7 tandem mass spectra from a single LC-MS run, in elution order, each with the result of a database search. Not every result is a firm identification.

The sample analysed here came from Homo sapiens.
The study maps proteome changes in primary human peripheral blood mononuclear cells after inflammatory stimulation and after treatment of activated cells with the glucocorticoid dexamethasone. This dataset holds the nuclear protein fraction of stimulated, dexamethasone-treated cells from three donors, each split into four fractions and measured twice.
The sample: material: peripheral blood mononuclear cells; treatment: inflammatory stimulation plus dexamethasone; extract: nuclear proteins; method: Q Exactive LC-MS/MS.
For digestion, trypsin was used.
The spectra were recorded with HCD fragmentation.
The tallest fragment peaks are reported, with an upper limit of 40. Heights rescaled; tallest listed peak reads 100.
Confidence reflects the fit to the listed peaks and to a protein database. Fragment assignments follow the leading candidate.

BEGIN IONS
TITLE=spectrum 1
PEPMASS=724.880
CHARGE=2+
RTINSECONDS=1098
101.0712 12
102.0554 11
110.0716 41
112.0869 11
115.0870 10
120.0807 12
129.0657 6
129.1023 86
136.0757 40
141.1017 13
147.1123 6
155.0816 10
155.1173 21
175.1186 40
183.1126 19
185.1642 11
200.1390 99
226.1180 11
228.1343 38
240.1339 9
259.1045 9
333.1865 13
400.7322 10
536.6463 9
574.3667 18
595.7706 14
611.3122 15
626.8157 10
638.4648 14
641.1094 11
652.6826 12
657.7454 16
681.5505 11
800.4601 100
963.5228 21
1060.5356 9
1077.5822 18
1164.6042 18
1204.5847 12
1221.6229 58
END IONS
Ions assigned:
Imm-E 102.0554
Imm-R-NH3 112.0869
Imm-Y 136.0757
y1 175.1186
a2 200.1390
b2 228.1343
internal-GSN 259.1045
y3 333.1865
y7(2+) 400.7322
y5 574.3667
y11(2+) 611.3122
y7 800.4601
y8 963.5228
y9-NH3 1060.5356
y9 1077.5822
y10 1164.6042
y11-NH3 1204.5847
y11 1221.6229
First choice: NIGSNYPEKLSAR, probability 99%

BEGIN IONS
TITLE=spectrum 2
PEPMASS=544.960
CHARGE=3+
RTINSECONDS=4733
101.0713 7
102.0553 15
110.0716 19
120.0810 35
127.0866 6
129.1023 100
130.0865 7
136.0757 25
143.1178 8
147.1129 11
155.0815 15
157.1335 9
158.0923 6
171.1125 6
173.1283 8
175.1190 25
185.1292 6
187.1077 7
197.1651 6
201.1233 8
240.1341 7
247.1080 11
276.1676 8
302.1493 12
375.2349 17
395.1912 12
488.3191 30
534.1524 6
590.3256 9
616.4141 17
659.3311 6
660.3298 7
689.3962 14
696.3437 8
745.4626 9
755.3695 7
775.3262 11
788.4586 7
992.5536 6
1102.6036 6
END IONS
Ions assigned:
Imm-E 102.0553
y1-NH3 158.0923
y1 175.1190
y2 276.1676
y3 375.2349
y4 488.3191
internal-C[+57.0215]EED 534.1524
y5 616.4141
y11(2+) 696.3437
y6 745.4626
b6 775.3262
y9 1102.6036
First choice: KLC[+57.0215]EEDLEKLVTR, probability 99%

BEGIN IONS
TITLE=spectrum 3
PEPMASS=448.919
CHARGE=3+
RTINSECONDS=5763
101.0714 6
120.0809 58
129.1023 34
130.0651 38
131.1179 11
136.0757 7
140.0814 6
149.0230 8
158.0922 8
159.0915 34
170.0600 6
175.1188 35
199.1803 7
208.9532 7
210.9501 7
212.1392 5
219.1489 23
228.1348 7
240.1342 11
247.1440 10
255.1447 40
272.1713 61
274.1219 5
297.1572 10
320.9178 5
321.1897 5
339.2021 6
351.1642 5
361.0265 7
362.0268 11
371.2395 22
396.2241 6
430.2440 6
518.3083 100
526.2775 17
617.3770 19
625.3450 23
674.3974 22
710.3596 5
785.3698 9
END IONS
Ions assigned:
Imm-Q 101.0714
Imm-F 120.0809
y1-NH3 158.0922
Imm-W 159.0915
y1 175.1188
internal-VF-CO 219.1489
internal-VQ 228.1348
b2-H2O 240.1342
internal-VF 247.1440
y2-NH3 255.1447
y2 272.1713
b3-H2O 339.2021
y3 371.2395
y4 518.3083
y5 617.3770
y6 674.3974
b6-H2O 710.3596
First choice: EKVQWGVFVPR, probability 99%

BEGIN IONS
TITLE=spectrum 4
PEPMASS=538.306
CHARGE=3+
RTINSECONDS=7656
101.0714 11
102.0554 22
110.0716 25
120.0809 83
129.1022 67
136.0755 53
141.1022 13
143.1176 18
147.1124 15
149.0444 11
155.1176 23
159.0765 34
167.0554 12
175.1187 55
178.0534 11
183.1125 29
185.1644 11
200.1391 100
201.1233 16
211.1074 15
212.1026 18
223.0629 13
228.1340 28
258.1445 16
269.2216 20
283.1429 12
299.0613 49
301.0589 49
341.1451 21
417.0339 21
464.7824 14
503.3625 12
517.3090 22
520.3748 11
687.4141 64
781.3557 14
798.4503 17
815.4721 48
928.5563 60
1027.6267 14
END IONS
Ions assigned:
Imm-Q 101.0714
Imm-E 102.0554
y1 175.1187
a2 200.1391
b2-NH3 211.1074
b2 228.1340
internal-SAV 258.1445
y8(2+) 464.7824
y4 517.3090
y6 687.4141
y7 815.4721
y8 928.5563
y9 1027.6267
First choice: NLEASAVIQGLVKDR, probability 99%

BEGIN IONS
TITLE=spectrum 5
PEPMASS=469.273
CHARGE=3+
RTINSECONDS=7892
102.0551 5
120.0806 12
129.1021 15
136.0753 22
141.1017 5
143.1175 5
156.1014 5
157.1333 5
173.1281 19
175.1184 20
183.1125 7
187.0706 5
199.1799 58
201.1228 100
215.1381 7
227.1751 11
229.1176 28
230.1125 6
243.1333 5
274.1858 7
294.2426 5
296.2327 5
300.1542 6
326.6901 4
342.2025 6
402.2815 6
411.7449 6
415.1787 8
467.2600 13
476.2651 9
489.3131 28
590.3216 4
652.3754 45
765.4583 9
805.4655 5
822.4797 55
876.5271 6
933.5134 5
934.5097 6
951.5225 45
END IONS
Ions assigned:
Imm-E 102.0551
Imm-Y 136.0753
y1 175.1184
internal-EG 187.0706
a2 199.1799
internal-LD-CO 201.1228
internal-IE-CO 215.1381
b2 227.1751
internal-LD 229.1176
internal-IE 243.1333
y2 274.1858
internal-IEG 300.1542
y5(2+) 326.6901
b3 342.2025
y3 402.2815
y7(2+) 411.7449
internal-DIEG 415.1787
y8-H2O(2+) 467.2600
y8(2+) 476.2651
y4 489.3131
y10(2+) 590.3216
y5 652.3754
y6 765.4583
y7 822.4797
y8-H2O 933.5134
y8-H2O+i 934.5097
y8 951.5225
First choice: LLDIEGLYSKVR, probability 99%

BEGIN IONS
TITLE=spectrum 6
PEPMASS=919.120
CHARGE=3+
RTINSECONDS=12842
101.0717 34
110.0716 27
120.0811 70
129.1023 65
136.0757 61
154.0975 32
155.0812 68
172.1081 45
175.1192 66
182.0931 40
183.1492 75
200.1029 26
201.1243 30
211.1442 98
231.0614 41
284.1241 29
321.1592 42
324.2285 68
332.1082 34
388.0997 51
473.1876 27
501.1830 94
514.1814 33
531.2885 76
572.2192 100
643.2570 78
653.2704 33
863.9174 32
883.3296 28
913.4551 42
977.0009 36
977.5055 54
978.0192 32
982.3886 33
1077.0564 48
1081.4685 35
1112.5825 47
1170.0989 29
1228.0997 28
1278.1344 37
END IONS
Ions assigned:
a1 101.0717
Imm-F 120.0811
Imm-Y 136.0757
a2 172.1081
y1 175.1192
b2-H2O 182.0931
b2 200.1029
b3-NH3 284.1241
internal-TDD 332.1082
b5-NH3 514.1814
y4 531.2885
y13(2+) 863.9174
y15(2+) 977.0009
y15(2+)+i 977.5055
y17(2+) 1077.0564
y18(2+) 1112.5825
y19(2+) 1170.0989
y21(2+) 1278.1344
First choice: QATDDASLLIVNRYWSQFDENIR at M+1, probability 85%

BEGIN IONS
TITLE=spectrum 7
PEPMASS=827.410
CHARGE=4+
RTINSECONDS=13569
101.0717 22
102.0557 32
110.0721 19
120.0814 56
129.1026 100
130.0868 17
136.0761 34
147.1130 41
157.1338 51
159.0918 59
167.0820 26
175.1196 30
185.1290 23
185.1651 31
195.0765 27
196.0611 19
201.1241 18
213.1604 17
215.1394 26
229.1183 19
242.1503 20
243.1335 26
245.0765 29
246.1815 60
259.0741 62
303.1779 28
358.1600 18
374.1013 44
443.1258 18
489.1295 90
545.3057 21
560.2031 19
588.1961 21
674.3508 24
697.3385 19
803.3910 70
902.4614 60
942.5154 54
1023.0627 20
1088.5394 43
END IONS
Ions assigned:
Imm-Q 101.0717
a1 102.0557
Imm-F 120.0814
y1-H2O 129.1026
y1-NH3 130.0868
y1 147.1130
y2 246.1815
b2-H2O 259.0741
internal-IED 358.1600
b3-H2O 374.1013
b4-H2O 489.1295
b5-H2O 588.1961
internal-PELEID 697.3385
y8 942.5154
y17(2+) 1023.0627
First choice: EM[+15.9949]DDVAIEDEVLEQLFKDTKPELEIDVK, probability 60%